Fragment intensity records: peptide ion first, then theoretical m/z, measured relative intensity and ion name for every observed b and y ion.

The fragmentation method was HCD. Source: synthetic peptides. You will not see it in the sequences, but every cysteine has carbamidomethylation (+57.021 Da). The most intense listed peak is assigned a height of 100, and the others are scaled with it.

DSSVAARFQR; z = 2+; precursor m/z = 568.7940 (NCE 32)
175.119 → 18 <y1>
203.066 → 4 <b2>
290.098 → 6 <b3>
303.178 → 2 <y2>
339.196 → 1 <y5(2+)>
374.714 → 2 <y6(2+)>
389.167 → 2 <b4>
424.248 → 2 <y7(2+)>
450.246 → 6 <y3>
460.204 → 2 <b5>
467.764 → 3 <y8(2+)>
511.281 → 100 <y9(2+)>
677.384 → 2 <y5>
687.342 → 3 <b7>
748.421 → 3 <y6>
834.410 → 2 <b8>
962.469 → 12 <b9>

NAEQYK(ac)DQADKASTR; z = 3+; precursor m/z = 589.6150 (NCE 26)
186.087 → 28 <b2>
315.130 → 16 <b3>
363.199 → 1 <y3>
374.701 → 4 <y7(2+)>
434.236 → 4 <y4>
438.730 → 6 <y8(2+)>
443.188 → 3 <b4>
496.244 → 16 <y9(2+)>
562.331 → 5 <y5>
581.297 → 30 <y10(2+)>
662.828 → 73 <y11(2+)>
677.358 → 2 <y6>
726.857 → 55 <y12(2+)>
748.395 → 1 <y7>
791.379 → 100 <y13(2+)>
826.897 → 12 <y14(2+)>
876.453 → 4 <y8>
891.384 → 1 <b7>
991.480 → 5 <y9>
1161.586 → 2 <y10>

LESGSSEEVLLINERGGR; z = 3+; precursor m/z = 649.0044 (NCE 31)
175.119 → 1 <y1>
243.134 → 20 <b2>
289.162 → 2 <y3>
330.166 → 2 <b3>
401.220 → 1 <y7(2+)>
445.263 → 2 <y4>
457.762 → 2 <y8(2+)>
514.304 → 4 <y9(2+)>
563.838 → 6 <y10(2+)>
628.359 → 9 <y11(2+)>
688.349 → 1 <y6>
692.881 → 7 <y12(2+)>
736.397 → 12 <y13(2+)>
779.913 → 8 <y14(2+)>
808.424 → 17 <y15(2+)>
851.940 → 100 <y16(2+)>
857.436 → 1 <b16(2+)>
916.461 → 17 <y17(2+)>

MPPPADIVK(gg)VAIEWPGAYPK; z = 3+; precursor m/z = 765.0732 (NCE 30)
147.113 → 4 <y1>
229.101 → 23 <b2>
244.166 → 27 <y2>
316.674 → 2 <y6(2+)>
326.153 → 14 <b3>
407.229 → 9 <y3>
532.284 → 3 <b9(2+)>
535.287 → 4 <y5>
609.270 → 5 <b6>
615.830 → 2 <y11(2+)>
617.337 → 4 <b11(2+)>
632.340 → 56 <y6>
673.879 → 3 <b12(2+)>
722.354 → 10 <b7>
736.898 → 6 <y12(2+)>
738.400 → 4 <b13(2+)>
818.420 → 43 <y7>
821.423 → 25 <b8>
947.462 → 40 <y8>
984.533 → 9 <y17(2+)>
1033.059 → 100 <y18(2+)>
1060.546 → 33 <y9>
1063.560 → 7 <b9>
1081.586 → 13 <y19(2+)>
1131.583 → 34 <y10>
1162.629 → 3 <b10>
1230.652 → 11 <y11>

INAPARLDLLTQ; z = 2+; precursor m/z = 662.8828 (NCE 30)
147.076 → 76 <y1>
228.134 → 50 <b2>
248.124 → 100 <y2>
299.171 → 17 <b3>
361.208 → 5 <y3>
426.240 → 4 <b8(2+)>
482.782 → 5 <b9(2+)>
513.801 → 2 <y9(2+)>
539.324 → 2 <b10(2+)>
589.848 → 4 <b11(2+)>
623.362 → 4 <b6>
736.446 → 3 <b7>
851.473 → 27 <b8>
929.541 → 2 <y8>
964.557 → 37 <b9>
1026.594 → 33 <y9>
1077.641 → 64 <b10>
1097.631 → 15 <y10>
1178.689 → 23 <b11>
1211.674 → 3 <y11>

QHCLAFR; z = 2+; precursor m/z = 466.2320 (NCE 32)
175.119 → 23 <y1>
266.125 → 6 <b2>
322.187 → 11 <y2>
393.224 → 27 <y3>
402.203 → 19 <y6(2+)>
426.155 → 1 <b3>
506.309 → 35 <y4>
666.339 → 100 <y5>
757.345 → 2 <b6>
803.398 → 5 <y6>

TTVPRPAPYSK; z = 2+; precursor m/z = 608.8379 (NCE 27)
147.113 → 25 <y1>
203.103 → 28 <b2>
234.145 → 44 <y2>
302.171 → 4 <b3>
362.211 → 2 <b7(2+)>
397.208 → 3 <y3>
410.737 → 6 <b8(2+)>
458.256 → 42 <y8(2+)>
492.269 → 1 <b9(2+)>
494.261 → 19 <y4>
507.790 → 33 <y9(2+)>
535.785 → 3 <b10(2+)>
555.325 → 9 <b5>
558.314 → 11 <y10(2+)>
662.351 → 6 <y6>
723.415 → 30 <b7>
818.452 → 2 <y7>
820.468 → 3 <b8>
915.505 → 100 <y8>
983.531 → 46 <b9>
1014.573 → 18 <y9>
1070.563 → 30 <b10>

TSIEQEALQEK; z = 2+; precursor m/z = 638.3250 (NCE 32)
147.113 → 27 <y1>
189.087 → 65 <b2>
276.155 → 31 <y2>
302.171 → 12 <b3>
404.214 → 47 <y3>
423.222 → 5 <y7(2+)>
431.214 → 13 <b4>
487.743 → 3 <y8(2+)>
517.298 → 34 <y4>
544.285 → 7 <y9(2+)>
559.272 → 4 <b5>
588.335 → 46 <y5>
688.315 → 4 <b6>
717.378 → 51 <y6>
759.352 → 5 <b7>
845.436 → 60 <y7>
872.436 → 2 <b8>
974.479 → 100 <y8>
1087.563 → 30 <y9>
1174.595 → 7 <y10>

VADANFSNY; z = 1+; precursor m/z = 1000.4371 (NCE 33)
171.113 → 34 <b2>
286.140 → 100 <b3>
296.124 → 30 <y2>
357.177 → 43 <b4>
383.156 → 26 <y3>
471.220 → 56 <b5>
530.225 → 17 <y4>
618.288 → 52 <b6>
644.267 → 6 <y5>
705.320 → 16 <b7>
819.363 → 8 <b8>

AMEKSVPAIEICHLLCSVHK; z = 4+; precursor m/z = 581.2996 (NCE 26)
147.113 → 5 <y1>
203.085 → 7 <b2>
284.172 → 7 <y2>
332.127 → 2 <b3>
372.191 → 17 <b7(2+)>
383.240 → 1 <y3>
407.710 → 6 <b8(2+)>
422.886 → 2 <y10(3+)>
460.222 → 13 <b4>
464.252 → 4 <b9(2+)>
470.272 → 4 <y4>
497.269 → 7 <y8(2+)>
503.595 → 14 <y12(3+)>
528.773 → 2 <b10(2+)>
547.254 → 5 <b5>
559.625 → 70 <y14(3+)>
577.284 → 27 <y9(2+)>
630.303 → 12 <y5>
633.826 → 43 <y10(2+)>
646.323 → 45 <b6>
647.319 → 21 <b17(3+)>
680.342 → 4 <b18(3+)>
698.347 → 100 <y11(2+)>
707.371 → 11 <y18(3+)>
733.860 → 2 <b13(2+)>
743.387 → 15 <y6>
751.051 → 8 <y19(3+)>
754.889 → 57 <y12(2+)>
790.402 → 35 <b14(2+)>
814.413 → 67 <b8>
838.934 → 26 <y14(2+)>
856.471 → 6 <y7>
927.497 → 12 <b9>
993.530 → 5 <y8>
1056.539 → 4 <b10>